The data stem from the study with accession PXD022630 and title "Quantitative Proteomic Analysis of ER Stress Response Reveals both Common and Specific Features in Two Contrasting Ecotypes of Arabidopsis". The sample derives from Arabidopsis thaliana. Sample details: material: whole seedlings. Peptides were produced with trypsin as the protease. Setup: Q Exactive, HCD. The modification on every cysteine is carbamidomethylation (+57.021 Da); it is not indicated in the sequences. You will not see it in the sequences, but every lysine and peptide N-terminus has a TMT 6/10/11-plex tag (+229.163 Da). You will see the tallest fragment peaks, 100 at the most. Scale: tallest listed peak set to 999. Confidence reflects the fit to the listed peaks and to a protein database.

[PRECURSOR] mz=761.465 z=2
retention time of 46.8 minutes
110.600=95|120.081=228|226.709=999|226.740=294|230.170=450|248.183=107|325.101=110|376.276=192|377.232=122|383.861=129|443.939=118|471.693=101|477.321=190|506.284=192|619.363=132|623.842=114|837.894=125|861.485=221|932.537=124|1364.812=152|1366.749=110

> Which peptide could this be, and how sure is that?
{"FEILEAITK": "high"}

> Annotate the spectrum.
- 376.276: y1
- 477.321: y2
- 377.232: b1
- 506.284: b2
- 619.363: b3
- 861.485: b5
- 932.537: b6
- 120.081: imm F
- 230.170: whole tag

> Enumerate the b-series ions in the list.
b1, b2, b3, b5 and b6.

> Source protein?
Phenylalanine ammonia-lyase 4 (PAL4, Q9SS45), residues 168 to 176 (not unique: other genes encoding it, 2).

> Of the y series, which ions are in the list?
y1 and y2.